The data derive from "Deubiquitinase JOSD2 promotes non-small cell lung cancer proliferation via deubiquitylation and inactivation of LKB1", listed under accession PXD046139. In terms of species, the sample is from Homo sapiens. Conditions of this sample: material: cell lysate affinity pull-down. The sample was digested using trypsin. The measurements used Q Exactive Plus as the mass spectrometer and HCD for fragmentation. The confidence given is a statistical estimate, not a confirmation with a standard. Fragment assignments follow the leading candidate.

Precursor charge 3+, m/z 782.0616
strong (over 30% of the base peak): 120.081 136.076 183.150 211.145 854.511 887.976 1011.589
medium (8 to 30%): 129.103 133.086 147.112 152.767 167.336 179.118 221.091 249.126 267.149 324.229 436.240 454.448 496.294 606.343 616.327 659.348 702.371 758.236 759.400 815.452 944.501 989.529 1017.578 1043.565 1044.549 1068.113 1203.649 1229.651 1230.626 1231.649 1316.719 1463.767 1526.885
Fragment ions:
120.081 → imm. F
211.145 → int PL
136.076 → imm. Y
887.976 → y15^2
183.150 → int PL-CO
1043.565 → y8
1229.651 → y10
1316.719 → y11
221.091 → b2
944.501 → y7
1463.767 → y12
249.126 → int TF
815.452 → y6
702.371 → y5
Leading candidate: YGFSDPLTFSSVVELINHYR, probability 0.90
PTMs: none
Calculated mass: 2343.1535 Da
Matched intensity: 54%
Species: Homo sapiens
Order not shown by the fragments: Y1-G2, F3-D5, P6-T8, S11-V12, I16-R20